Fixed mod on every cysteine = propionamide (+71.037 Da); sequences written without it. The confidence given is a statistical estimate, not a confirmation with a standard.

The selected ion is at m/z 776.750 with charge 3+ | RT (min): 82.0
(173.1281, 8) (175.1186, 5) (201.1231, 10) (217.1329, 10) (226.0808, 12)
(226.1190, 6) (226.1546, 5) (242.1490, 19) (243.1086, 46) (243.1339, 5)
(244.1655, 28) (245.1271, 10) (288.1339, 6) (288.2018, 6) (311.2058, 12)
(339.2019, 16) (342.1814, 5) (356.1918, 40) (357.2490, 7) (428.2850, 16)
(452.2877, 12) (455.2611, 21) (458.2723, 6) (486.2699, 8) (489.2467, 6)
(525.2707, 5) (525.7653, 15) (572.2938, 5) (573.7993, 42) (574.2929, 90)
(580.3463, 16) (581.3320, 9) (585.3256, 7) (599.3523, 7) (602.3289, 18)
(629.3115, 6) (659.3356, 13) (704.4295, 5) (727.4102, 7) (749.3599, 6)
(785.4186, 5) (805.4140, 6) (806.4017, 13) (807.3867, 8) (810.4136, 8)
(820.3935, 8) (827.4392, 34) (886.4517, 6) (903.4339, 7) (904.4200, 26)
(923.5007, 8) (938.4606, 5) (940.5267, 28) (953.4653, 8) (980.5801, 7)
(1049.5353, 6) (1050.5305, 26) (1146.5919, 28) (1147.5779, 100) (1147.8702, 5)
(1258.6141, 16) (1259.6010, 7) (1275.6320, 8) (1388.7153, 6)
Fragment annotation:
m/z 217.1329: int(FP-CO)
m/z 226.0808: b2-NH3
m/z 226.1190: int(QP)
m/z 226.1546: y2-H2O
m/z 242.1490: int(QI)
m/z 243.1086: b2
m/z 244.1655: y2
m/z 245.1271: int(FP)
m/z 339.2019: int(LQP)
m/z 342.1814: int(PPF)
m/z 356.1918: b3
m/z 452.2877: int(ILQP)
m/z 455.2611: b4
m/z 489.2467: int(PPFF)
m/z 525.7653: y9^2
m/z 574.2929: y10^2
m/z 580.3463: int(PAGILQ)
m/z 602.3289: b5
m/z 629.3115: y11-H2O^2
m/z 659.3356: y6
m/z 806.4017: y7
m/z 810.4136: b8-NH3
m/z 827.4392: b8
m/z 923.5007: b9-NH3
m/z 940.5267: b9
m/z 953.4653: y8
m/z 1050.5305: y9
m/z 1147.5779: y10
m/z 1258.6141: y11-NH3
m/z 1275.6320: y11
m/z 1388.7153: y12
Candidate: NQIVFPAGILQPPFFSAQ(+0.98)QPK
ID confidence: 50%
Alternative assignments: NQIVFPAGILQPPFFSAQQ(+0.98)PK (50%)
Species: Bos taurus | Observed mass: 2327.228 Da

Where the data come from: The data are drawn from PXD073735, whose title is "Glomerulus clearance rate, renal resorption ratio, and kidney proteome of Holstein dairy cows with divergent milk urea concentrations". The origin of the sample is Bos taurus. The peptides result from digestion with trypsin. Recorded on Q Exactive HF.